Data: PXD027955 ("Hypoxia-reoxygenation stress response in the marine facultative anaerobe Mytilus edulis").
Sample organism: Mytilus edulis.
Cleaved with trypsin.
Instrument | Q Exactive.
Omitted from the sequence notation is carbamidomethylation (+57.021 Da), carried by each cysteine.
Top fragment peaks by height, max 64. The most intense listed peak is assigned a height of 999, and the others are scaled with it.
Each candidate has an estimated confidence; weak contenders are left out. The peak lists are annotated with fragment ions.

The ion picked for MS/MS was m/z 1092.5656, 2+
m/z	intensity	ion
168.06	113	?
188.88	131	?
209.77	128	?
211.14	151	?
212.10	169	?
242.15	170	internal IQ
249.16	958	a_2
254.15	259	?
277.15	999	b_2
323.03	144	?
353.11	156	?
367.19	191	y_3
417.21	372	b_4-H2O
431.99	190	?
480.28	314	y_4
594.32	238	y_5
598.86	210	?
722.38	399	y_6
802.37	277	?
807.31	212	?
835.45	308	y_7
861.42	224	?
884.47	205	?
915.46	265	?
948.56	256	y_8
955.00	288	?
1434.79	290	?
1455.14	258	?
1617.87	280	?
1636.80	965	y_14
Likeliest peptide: YIASLSDDENKLIQNLGYK
Estimated probability: 90%
Modified residues: none | Chemical formula: C97H154N24O33 | Error: +2.6 ppm | Cleavages seen: 8 of 18 | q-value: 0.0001